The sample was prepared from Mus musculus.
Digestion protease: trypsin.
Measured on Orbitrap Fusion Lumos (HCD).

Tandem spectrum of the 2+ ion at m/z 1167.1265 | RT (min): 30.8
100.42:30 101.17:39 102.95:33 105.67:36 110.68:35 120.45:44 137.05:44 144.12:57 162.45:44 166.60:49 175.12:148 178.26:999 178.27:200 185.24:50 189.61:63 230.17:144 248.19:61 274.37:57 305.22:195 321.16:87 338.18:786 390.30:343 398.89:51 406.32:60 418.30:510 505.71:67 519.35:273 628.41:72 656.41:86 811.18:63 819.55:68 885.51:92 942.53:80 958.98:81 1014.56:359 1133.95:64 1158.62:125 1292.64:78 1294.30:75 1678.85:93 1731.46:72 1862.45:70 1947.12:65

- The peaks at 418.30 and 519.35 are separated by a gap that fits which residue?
  Difference 101.05, in line with threonine (T) (residue mass 101.05).

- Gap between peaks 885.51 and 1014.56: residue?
  A gap of 129.05 fits glutamate (E), residue mass 129.04.

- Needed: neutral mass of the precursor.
  Multiplying (m/z − 1.00728) by 2 gives a neutral mass of 2332.238 Da.

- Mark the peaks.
  175.12 is y1, 338.18 is y2, 885.51 is y4, 1014.56 is y5, 1292.64 is y7, 418.30 is b1, 519.35 is b2, 656.41 is b3, 942.53 is b6, 321.16 is y2-NH3, 390.30 is a1, 628.41 is a3, 1158.62 is prec-NH3++, 305.22 is cleaved tag

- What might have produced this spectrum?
  (tmtpro)-ITHTGQVYDEK(tmtpro)DYR
Estimated confidence: near certain, 99%
Also possible: none found

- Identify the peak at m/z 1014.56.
  m/z 1014.56 is y5: the last 5 residues (EKDYR), charge 1+.